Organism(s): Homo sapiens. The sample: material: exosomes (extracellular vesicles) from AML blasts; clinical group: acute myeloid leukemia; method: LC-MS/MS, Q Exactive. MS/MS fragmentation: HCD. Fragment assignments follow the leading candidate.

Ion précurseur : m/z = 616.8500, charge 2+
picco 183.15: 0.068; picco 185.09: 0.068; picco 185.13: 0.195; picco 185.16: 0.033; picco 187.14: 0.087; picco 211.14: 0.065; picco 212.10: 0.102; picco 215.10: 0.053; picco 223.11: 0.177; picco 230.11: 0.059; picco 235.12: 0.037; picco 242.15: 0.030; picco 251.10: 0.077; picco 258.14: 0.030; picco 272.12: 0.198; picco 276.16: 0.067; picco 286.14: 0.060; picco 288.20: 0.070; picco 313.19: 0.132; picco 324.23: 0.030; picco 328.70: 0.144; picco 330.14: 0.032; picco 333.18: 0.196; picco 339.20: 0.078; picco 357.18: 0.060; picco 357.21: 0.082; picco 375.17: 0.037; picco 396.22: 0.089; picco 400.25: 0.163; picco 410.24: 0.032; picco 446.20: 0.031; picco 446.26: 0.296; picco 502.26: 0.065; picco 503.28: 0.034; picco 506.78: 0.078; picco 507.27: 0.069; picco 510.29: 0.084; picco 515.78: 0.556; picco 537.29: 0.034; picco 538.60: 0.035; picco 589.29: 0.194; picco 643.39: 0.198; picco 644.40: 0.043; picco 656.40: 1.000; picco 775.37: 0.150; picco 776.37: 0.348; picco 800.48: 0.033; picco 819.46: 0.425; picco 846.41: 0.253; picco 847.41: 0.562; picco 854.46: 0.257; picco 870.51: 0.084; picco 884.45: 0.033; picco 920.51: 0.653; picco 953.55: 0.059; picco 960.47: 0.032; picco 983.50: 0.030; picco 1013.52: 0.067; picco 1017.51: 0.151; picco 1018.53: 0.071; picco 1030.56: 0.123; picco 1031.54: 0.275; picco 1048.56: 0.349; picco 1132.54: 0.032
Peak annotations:
ion	m/z
y6	656.40
y8	920.51
y9-H2O 2+	515.78
y7	819.46
y9	1048.56
y4	446.26
y9-NH3	1031.54
y3	333.18
b2	185.13
y6 2+	328.70
b3	313.19
y9-H2O	1030.56
QT-H2O internal	212.10
b4-H2O	396.22
PILGE internal	510.29
PI-CO internal	183.15
PI internal	211.14
QT internal	230.11
y7 2+	410.24
y2-H2O	258.14
IQ internal	242.15
PIL internal	324.23
Candidate: AIQTYPILGEK
Match confidence: firm
Alternative assignments: none found
Calculated mass: 1231.6812 Da
Precursor mass error: +3.4 ppm
Intensity explained: 53%
Cleavages seen: 6 of 10
Taxon: Homo sapiens
Precursor neutral mass: 1231.685 Da
Order not fixed by the main ion series: A1-I2, P6-I7, G9-K11